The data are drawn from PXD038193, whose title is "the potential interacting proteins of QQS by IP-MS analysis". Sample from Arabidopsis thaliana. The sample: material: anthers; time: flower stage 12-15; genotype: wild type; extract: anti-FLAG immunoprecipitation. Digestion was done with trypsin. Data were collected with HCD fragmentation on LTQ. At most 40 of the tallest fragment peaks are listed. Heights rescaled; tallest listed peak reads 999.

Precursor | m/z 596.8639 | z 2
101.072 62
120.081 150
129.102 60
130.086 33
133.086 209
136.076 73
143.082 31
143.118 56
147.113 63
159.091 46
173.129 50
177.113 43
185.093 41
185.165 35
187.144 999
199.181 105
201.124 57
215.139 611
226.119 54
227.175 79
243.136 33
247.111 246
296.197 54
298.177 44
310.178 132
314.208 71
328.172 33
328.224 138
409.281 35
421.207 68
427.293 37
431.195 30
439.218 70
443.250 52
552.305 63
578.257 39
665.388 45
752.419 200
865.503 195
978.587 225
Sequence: TLLLSLIEYK (prob. 99%)
Modifications: none | Precursor error: +1.5 ppm | Backbone bonds with an ion: 8 of 9 | Measured neutral mass: 1191.713 Da | Termini: one end was not made by the enzyme | Stretches of unproven order: T1-L2
Matched peaks:
- 129.102: y(1)-H2O
- 130.086: y(1)-NH3
- 136.076: Y immonium
- 147.113: y(1)
- 173.129: internal LS-CO
- 187.144: a(2)
- 199.181: internal LL-CO
- 201.124: internal LS
- 215.139: b(2)
- 227.175: internal LL
- 243.136: internal IE
- 296.197: internal LLS-H2O
- 310.178: y(2)
- 314.208: internal LLS
- 328.224: b(3)
- 421.207: y(3)-H2O
- 427.293: internal LLLS
- 439.218: y(3)
- 443.250: internal SLIE
- 552.305: y(4)
- 665.388: y(5)
- 752.419: y(6)
- 865.503: y(7)
- 978.587: y(8)